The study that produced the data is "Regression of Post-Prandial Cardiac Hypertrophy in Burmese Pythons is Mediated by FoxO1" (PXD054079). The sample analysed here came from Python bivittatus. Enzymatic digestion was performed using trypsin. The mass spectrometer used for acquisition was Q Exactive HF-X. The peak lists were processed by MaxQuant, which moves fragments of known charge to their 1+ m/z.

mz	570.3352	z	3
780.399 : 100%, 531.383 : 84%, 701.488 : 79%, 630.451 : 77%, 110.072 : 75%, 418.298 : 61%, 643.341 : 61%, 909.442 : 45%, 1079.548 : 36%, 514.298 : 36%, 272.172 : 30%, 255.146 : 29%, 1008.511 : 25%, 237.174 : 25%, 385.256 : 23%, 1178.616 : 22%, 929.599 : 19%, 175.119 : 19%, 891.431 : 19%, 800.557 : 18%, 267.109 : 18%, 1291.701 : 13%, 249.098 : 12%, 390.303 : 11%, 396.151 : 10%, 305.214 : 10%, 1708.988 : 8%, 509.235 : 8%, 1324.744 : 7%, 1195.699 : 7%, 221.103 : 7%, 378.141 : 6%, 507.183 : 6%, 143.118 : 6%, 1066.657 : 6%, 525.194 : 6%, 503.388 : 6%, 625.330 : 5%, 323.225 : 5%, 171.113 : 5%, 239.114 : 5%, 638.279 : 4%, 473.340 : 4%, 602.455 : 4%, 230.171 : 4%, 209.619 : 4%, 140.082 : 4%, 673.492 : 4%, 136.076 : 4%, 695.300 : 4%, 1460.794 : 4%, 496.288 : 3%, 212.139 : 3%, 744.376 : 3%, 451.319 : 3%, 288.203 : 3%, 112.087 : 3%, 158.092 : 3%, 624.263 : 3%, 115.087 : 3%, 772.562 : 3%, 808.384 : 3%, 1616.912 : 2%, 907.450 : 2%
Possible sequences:
1) (+304.21)-LIVAVEHEEIPR (very strong, 99%)
Modifications: a TMTpro tag on the N-terminus; Theoretical neutral mass: 1707.9844 Da; Mass error: -0.4 ppm; Bonds covered: 11 of 11; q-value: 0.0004; From protein: L-2-hydroxyglutarate dehydrogenase, mitochondrial (L2HGDH, A0A9F2NQW5); Location: 122-133; Neutral mass: 1707.984 Da
What each peak is: 110.072 (immonium H), 112.087 (immonium R-NH3), 143.118 (internal-VA-CO), 158.092 (y_1-NH3), 171.113 (internal-VA), 175.119 (y_1), 239.114 (internal-EH-CO), 249.098 (internal-EH-H2O), 255.146 (y_2-NH3), 267.109 (internal-EH), 272.172 (y_2), 305.214 (whole tag), 378.141 (internal-EHE-H2O), 385.256 (y_3), 390.303 (a_1), 396.151 (internal-EHE), 418.298 (b_1), 496.288 (y_4-H2O), 503.388 (a_2), 509.235 (internal-HEEI), 514.298 (y_4), 525.194 (internal-EHEE), 531.383 (b_2), 602.455 (a_3), 625.330 (y_5-H2O), 630.451 (b_3), 643.341 (y_5), 673.492 (a_4), 701.488 (b_4), 772.562 (a_5), 780.399 (y_6), 800.557 (b_5), 891.431 (y_7-H2O), 909.442 (y_7), 929.599 (b_6), 1008.511 (y_8), 1066.657 (b_7), 1079.548 (y_9), 1178.616 (y_10), 1195.699 (b_8), 1291.701 (y_11), 1324.744 (b_9), 1708.988 (p)